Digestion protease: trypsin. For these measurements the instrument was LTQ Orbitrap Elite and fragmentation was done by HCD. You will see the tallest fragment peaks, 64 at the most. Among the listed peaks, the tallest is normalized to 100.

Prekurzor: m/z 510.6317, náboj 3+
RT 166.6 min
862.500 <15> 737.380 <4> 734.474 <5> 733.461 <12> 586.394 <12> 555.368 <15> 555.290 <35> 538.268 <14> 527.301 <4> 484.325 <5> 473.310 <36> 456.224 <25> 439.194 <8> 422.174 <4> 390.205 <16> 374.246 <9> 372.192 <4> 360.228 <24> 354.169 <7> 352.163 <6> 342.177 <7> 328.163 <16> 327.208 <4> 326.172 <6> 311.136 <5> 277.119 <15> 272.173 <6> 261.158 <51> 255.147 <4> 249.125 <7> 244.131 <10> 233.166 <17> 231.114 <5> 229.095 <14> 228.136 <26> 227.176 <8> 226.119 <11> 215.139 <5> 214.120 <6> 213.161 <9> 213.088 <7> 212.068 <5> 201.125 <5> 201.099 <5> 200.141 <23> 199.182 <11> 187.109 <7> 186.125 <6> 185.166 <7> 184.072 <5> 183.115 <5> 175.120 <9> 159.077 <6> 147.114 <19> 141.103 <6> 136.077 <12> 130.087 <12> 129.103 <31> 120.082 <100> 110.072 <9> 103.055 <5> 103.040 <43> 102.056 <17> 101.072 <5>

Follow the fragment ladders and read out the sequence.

Taking the precursor at m/z 510.6317 with its charge of 3+, we get a neutral mass of 1528.873 Da.

y series, read from the C-terminus, starting from water plus a proton (19.018):
y1 147.114: +128.096 = K
y2 261.158: +114.044 = N
y3 360.228: +99.070 = V
y4 473.310: +113.082 = L/I
y5 586.394: +113.084 = L/I
y6 733.461: +147.067 = F
y7 862.500: +129.039 = E
Remainder from the last y ion to MH+: 667.38 = an unread stretch

b ladder as read from the N-terminus, with a proton (1.007) as the base:
b2 228.136: +227.129 = possibly A + R, or L/I + N, or Q + V (order not shown)
b3 342.177: +114.041 = N
b4 456.224: +114.047 = N
b5 555.290: +99.066 = V

Given the precursor mass, the b ion at 555.290 and the y ion at 862.500 break bonds that are 113.10 apart: L/I

What the steps support is [227.129]NNVLEFLLVNK; they leave the rest open. Each L may be isoleucine.

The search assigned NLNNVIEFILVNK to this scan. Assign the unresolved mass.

Gap 227.129 -> NL (227.127)
Calculated mass 1528.861 Da; observed 1528.873 Da.

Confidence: 0.99
Assigned peaks:
102.056 → imm(E)
120.082 → imm(F)
129.103 → y(1)-H2O
130.087 → y(1)-NH3
147.114 → y(1)
185.166 → VI-CO internal
186.125 → NV-CO internal
199.182 → IL-CO internal
200.141 → a(2)
201.099 → NN-CO internal
213.161 → VI internal
214.120 → NV internal
227.176 → IL internal
228.136 → b(2)
229.095 → NN internal
244.131 → y(2)-NH3
249.125 → EF-CO internal
261.158 → y(2)
277.119 → EF internal
328.163 → NNV internal
342.177 → b(3)
360.228 → y(3)
372.192 → IEF-H2O internal
374.246 → FIL internal
390.205 → IEF internal
439.194 → b(4)-NH3
456.224 → b(4)
473.310 → y(4)
538.268 → b(5)-NH3
555.290 → b(5)
586.394 → y(5)
733.461 → y(6)
862.500 → y(7)